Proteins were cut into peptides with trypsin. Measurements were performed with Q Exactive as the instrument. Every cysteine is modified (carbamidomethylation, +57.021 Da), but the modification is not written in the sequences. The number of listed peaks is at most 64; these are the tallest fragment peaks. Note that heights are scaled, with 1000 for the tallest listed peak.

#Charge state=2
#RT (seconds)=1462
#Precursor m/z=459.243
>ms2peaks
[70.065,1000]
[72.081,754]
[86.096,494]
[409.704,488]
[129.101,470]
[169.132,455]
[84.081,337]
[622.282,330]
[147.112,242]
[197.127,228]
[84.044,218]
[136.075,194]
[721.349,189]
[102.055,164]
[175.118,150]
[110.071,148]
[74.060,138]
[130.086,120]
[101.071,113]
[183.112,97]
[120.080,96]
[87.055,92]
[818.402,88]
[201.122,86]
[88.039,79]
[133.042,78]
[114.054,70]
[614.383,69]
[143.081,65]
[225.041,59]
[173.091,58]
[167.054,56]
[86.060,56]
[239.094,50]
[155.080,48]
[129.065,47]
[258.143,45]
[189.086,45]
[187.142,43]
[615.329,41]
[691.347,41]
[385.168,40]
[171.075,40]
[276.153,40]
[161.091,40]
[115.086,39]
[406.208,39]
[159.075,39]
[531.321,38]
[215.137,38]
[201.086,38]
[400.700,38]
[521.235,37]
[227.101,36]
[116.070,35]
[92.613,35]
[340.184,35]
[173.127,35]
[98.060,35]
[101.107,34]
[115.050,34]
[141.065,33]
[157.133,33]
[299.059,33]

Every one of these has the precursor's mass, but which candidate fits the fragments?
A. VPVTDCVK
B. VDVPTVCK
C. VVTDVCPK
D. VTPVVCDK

A: VPVTDCVK. Tally of matched b and y ions: 8 for A, 4 for B, 3 for C and 5 for D.

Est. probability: 99%
Peak assignments: 70.07: imm P | 72.08: imm V | 74.06: imm T | 84.08: imm K-NH3 | 88.04: imm D | 101.11: imm K | 129.10: y1-H2O+ | 130.09: y1-NH3+ | 133.04: imm C(cam) | 147.11: y1+ | 169.13: a2+ | 173.13: internal-VT-CO | 183.11: internal-VT-H2O | 197.13: b2+ | 201.12: internal-VT | 400.70: y7-H2O++ | 406.21: y3+ | 409.70: y7++ | 521.24: y4+ | 622.28: y5+ | 721.35: y6+ | 818.40: y7+